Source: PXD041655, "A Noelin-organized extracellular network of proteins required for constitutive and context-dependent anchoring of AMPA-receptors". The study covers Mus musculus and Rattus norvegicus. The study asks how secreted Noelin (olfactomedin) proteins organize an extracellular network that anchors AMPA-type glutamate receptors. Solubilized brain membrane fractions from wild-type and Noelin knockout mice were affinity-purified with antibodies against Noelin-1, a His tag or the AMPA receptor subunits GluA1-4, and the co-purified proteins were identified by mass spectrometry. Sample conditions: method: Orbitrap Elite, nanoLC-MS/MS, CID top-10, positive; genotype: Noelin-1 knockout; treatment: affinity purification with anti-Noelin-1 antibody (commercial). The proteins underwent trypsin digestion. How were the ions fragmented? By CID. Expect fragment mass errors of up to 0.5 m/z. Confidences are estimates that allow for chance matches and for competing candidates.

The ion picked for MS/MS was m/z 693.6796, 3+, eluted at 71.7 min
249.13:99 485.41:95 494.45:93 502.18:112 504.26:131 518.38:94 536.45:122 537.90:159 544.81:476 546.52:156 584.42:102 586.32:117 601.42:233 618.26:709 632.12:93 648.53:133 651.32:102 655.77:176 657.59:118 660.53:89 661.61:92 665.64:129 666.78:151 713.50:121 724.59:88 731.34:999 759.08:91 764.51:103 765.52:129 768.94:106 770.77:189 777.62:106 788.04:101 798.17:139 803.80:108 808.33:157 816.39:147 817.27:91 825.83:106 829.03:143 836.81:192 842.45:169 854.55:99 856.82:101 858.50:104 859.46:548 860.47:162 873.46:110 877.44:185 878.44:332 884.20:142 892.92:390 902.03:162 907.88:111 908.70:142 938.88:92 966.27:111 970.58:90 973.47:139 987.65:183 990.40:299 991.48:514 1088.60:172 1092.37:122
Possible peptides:
- YLN(+0.98)DEELITQQLNDLEK	85%
- YLNDEELITQQLNDLEK via the M+1 peak	5%
Matched intensity: 42%
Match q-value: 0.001
Observed mass: 2078.017 Da
Ions assigned (first sequence):
mz,ion
249.13,a2
494.45,y8++
504.26,y4
544.81,y9++
618.26,y5
731.34,y6
842.45,y7-NH3
859.46,y7
860.47,y7 13C
878.44,b7
902.03,y15++
987.65,y8
991.48,b8
1088.60,y9